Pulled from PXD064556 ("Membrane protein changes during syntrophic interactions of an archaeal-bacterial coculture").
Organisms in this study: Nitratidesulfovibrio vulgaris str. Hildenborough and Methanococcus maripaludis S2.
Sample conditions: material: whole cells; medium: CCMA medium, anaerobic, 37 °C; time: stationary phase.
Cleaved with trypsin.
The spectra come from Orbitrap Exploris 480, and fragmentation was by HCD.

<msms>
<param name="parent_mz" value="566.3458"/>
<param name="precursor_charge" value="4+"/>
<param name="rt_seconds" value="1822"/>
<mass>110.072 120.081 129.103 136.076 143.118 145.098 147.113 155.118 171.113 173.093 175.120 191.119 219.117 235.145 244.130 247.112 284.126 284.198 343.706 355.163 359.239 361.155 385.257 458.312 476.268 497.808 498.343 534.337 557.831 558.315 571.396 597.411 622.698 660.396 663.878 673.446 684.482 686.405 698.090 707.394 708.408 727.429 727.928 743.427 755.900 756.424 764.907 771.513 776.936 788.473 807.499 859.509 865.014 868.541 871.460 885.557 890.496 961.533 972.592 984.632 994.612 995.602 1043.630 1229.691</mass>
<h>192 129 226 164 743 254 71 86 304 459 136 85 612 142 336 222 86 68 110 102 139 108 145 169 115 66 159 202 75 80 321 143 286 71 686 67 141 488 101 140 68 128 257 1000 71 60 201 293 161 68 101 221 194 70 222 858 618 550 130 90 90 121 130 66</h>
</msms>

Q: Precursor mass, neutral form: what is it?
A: 2261.354 Da, calculated as (m/z − 1.00728) × 4.

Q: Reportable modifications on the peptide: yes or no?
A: Modifications to report: none.

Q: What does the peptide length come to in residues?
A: Its length is 20 residues.

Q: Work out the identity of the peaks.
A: 175.120 [y(1) +R], 385.257 [y(3) +PI], 498.343 [y(4) +L], 597.411 [y(5) +V], 807.499 [y(14)++], 865.014 [y(15)++ +D], 622.698 [y(16)+++ +H], 660.396 [y(17)+++ +L], 698.090 [y(18)+++ +L], 171.113 [b(2) +AV], 284.198 [b(3) +L], 534.337 [b(5) +LH], 708.408 [b(13)++], 776.936 [b(14)++ +H], 143.118 [a(2)], 110.072 [immonium H]

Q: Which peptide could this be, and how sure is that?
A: AVLLHDGTLLRPEHLVLPIR
Reliability: near certain
Other possibilities: none
Likely also present: TAAFGPIAVMR [z=2] - 173.093 [b(2)], 244.130 [b(3)], 476.268 [y(4)], 686.405 [y(6)], 743.427 [y(7)], 890.496 [y(8)], 961.533 [y(9)]